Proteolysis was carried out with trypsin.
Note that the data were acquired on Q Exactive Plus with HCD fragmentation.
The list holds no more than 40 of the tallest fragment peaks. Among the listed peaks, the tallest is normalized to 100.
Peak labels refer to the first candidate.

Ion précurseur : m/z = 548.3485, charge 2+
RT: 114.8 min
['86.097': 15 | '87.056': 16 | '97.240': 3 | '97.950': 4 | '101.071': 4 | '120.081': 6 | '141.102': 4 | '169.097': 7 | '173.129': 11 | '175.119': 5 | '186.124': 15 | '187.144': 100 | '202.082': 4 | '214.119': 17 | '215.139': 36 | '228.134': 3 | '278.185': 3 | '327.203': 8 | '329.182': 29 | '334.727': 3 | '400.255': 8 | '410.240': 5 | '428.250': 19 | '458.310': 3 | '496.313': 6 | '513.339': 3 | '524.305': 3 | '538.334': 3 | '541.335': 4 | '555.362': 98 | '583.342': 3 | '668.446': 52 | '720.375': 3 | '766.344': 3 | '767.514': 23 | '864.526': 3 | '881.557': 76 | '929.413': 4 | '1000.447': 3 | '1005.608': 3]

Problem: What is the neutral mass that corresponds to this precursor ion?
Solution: Result 1094.682 Da; calc: (m/z − 1.00728) × 2.

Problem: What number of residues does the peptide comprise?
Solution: 10 residues long.

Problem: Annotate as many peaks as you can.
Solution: 175.119 (y1) | 458.310 (y4) | 555.362 (y5) | 278.185 (y5^2) | 668.446 (y6) | 334.727 (y6^2) | 767.514 (y7) | 881.557 (y8) | 215.139 (b2) | 329.182 (b3) | 428.250 (b4) | 541.335 (b5) | 538.334 (y5-NH3) | 864.526 (y8-NH3) | 410.240 (b4-H2O) | 524.305 (b5-NH3) | 187.144 (a2) | 400.255 (a4) | 513.339 (a5) | 186.124 (int NV-CO) | 214.119 (int NV) | 228.134 (int LN) | 327.203 (int LNV) | 86.097 (imm L/I) | 87.056 (imm N)

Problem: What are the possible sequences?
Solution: {"TLNVLPGLIR": 0.99}

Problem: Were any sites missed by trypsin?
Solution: No missed cleavages.